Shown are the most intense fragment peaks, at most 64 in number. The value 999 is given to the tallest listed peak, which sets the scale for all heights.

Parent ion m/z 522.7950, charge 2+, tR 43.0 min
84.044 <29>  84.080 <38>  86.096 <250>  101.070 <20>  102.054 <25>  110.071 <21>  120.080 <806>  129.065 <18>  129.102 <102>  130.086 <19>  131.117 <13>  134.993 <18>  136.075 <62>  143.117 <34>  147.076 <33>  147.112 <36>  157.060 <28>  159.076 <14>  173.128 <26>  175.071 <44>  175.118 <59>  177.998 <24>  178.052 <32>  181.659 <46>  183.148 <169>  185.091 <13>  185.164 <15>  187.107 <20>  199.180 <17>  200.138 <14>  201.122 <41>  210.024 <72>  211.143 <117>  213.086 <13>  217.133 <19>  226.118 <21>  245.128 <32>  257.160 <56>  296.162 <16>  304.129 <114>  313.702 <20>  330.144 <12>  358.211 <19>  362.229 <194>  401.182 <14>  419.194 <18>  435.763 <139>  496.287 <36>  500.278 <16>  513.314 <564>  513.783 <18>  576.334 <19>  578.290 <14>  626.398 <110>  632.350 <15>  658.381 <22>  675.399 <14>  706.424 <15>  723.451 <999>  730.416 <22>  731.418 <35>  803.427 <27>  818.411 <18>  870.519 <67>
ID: SSFPLPQLR
Est. probability: 99%
Molecular formula: C48H77N13O13
Calculated mass: 1043.5764 Da
Mass error: -0.9 ppm
Explained intensity: 80%
Bond coverage: 5 of 8
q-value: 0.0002
Taxon: Mus musculus
Neutral mass: 1043.575 Da
Fragment annotation: y1 at 175.12 | y4 at 513.31 | y4^2 at 257.16 | y5 at 626.40 | y5^2 at 313.70 | y6 at 723.45 | y6^2 at 362.23 | y7 at 870.52 | y7^2 at 435.76 | b2 at 175.07 | b4 at 419.19 | y4-17 at 496.29 | y6-17 at 706.42 | b2-18 at 157.06 | b3-18 at 304.13 | b4-18 at 401.18 | a2 at 147.08 | int. PL-28 at 183.15 | int. PL at 211.14 | int. FP-28 at 217.13 | int. PQ at 226.12 | int. FP at 245.13 | int. FPL at 358.21 | imm(Q-17) at 84.04 | imm(L/I) at 86.10 | imm(Q) at 101.07 | imm(F) at 120.08

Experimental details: Sample from Mus musculus. Experimental condition: material: keratinocytes; genotype: Cre-inducible TurboID-MAP3K1 transgenic. Digestion was done with trypsin. Peptides were fragmented with HCD and the spectra were recorded on Orbitrap Eclipse.